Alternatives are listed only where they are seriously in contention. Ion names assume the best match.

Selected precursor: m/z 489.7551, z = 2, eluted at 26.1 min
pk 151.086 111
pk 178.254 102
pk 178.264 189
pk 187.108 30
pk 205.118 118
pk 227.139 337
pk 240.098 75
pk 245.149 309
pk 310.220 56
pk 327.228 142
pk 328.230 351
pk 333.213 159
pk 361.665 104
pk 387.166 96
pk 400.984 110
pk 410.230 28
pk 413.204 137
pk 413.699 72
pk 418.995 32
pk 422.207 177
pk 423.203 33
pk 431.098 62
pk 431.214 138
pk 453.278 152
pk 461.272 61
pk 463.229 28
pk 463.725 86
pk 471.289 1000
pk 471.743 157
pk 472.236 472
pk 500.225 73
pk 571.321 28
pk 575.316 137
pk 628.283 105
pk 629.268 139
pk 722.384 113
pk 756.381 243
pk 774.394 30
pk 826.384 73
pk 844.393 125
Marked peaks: y2-H2O at 187.108 | y2 at 205.118 | b2-NH3 at 240.098 | y3 at 333.213 | b3-NH3 at 387.166 | b7-H2O(2+) at 422.207 | b7(2+) at 431.214 | y4 at 461.272 | b4-H2O at 500.225 | y5 at 575.316 | b5-H2O at 628.283 | b5-NH3 at 629.268 | y6 at 722.384 | b6-H2O at 756.381 | b6 at 774.394 | b7-NH3 at 844.393
Call: QQFNQKSV, 99%
Calculated monoisotopic mass: 977.4930 Da; Bonds covered: 6 of 7; Stretches of unproven order: none

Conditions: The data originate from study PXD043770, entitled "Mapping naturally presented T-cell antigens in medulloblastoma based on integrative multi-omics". The specimen is from Homo sapiens. Conditions of this sample: material: brain tumor tissue; clinical group: medulloblastoma; extract: HLA class I immunoprecipitation (W6/32). These are peptides measured without any protease digest. The instrument was Orbitrap Fusion Lumos, and the fragmentation method was CID.